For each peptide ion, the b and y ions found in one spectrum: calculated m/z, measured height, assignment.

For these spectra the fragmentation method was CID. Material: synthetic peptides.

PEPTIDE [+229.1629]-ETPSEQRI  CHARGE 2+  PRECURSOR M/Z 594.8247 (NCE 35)
- (773.3879; 1.000) <b5>
- (416.2616; 0.890) <y3>
- (529.2774; 0.520) <b7(2+)>
- (460.2605; 0.270) <b2>
- (729.3890; 0.230) <y6>
- (830.4366; 0.200) <y7>
- (359.2128; 0.190) <b1>
- (644.3453; 0.150) <b4>
- (901.4465; 0.120) <b6>
- (545.3042; 0.060) <y4>
- (557.3132; 0.040) <b3>
- (415.7220; 0.020) <y7(2+)>
- (273.1557; 0.010) <y4(2+)>
- (632.3362; 0.010) <y5>

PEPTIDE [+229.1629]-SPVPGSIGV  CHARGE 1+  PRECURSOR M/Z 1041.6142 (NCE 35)
- (513.3234; 1.000) <b3>
- (529.2980; 0.710) <y6>
- (867.5137; 0.700) <b7>
- (754.4297; 0.450) <b6>
- (725.4192; 0.300) <y8>
- (924.5352; 0.220) <b8>
- (667.3976; 0.110) <b5>
- (317.2022; 0.060) <b1>
- (414.2550; 0.020) <b2>
- (610.3762; 0.020) <b4>
- (628.3665; 0.010) <y7>

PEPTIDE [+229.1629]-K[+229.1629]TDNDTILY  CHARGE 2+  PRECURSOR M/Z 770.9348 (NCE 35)
- (680.3978; 1.000) <b8(2+)>
- (623.8558; 0.640) <b7(2+)>
- (516.7899; 0.540) <b5(2+)>
- (567.3138; 0.430) <b6(2+)>
- (624.3239; 0.280) <y5>
- (803.5027; 0.070) <b3>
- (587.4281; 0.030) <b1>
- (1133.6202; 0.030) <b6>
- (1246.7043; 0.030) <b7>
- (459.2765; 0.020) <b4(2+)>
- (738.3668; 0.020) <y6>
- (1032.5726; 0.020) <b5>
- (295.1652; 0.010) <y2>
- (688.4758; 0.010) <b2>

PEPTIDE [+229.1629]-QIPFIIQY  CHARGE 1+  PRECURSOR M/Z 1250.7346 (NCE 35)
- (828.5181; 1.000) <b5>
- (941.6022; 0.980) <b6>
- (1069.6608; 0.980) <b7>
- (471.3128; 0.700) <b2>
- (715.4340; 0.400) <b4>
- (780.4291; 0.250) <y6>
- (358.2288; 0.150) <b1>
- (893.5131; 0.120) <y7>
- (568.3656; 0.030) <b3>
- (423.2238; 0.010) <y3>

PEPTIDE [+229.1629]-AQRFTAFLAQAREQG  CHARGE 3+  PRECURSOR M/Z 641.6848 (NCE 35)
- (759.3744; 1.000) <y7>
- (582.8400; 0.915) <b8(2+)>
- (682.3878; 0.817) <b10(2+)>
- (526.2980; 0.768) <b7(2+)>
- (618.3585; 0.768) <b9(2+)>
- (560.2787; 0.427) <y5>
- (688.3373; 0.427) <y6>
- (717.9064; 0.427) <b11(2+)>
- (872.4584; 0.415) <y8>
- (585.3670; 0.281) <b3>
- (1019.5269; 0.207) <y9>
- (301.2073; 0.183) <b1>
- (293.1871; 0.171) <b3(2+)>
- (417.2452; 0.146) <b5(2+)>
- (452.7637; 0.146) <b6(2+)>
- (596.3094; 0.134) <y11(2+)>
- (1051.5886; 0.134) <b7>
- (429.2659; 0.110) <b2>
- (489.2416; 0.110) <y4>
- (1090.5640; 0.098) <y10>
- (669.8437; 0.085) <y12(2+)>
- (904.5202; 0.085) <b6>
- (811.9235; 0.073) <y14(2+)>
- (860.4782; 0.073) <b13(2+)>
- (1191.6117; 0.073) <y11>
- (1235.7098; 0.061) <b9>
- (1338.6801; 0.061) <y12>
- (436.7329; 0.049) <y8(2+)>
- (545.7856; 0.049) <y10(2+)>
- (747.8942; 0.049) <y13(2+)>
- (344.6723; 0.037) <y6(2+)>
- (366.7213; 0.037) <b4(2+)>
- (510.2671; 0.037) <y9(2+)>
- (732.4354; 0.037) <b4>
- (833.4831; 0.037) <b5>
- (1164.6727; 0.037) <b8>
- (380.1908; 0.024) <y7(2+)>
- (795.9570; 0.024) <b12(2+)>
- (924.5075; 0.012) <b14(2+)>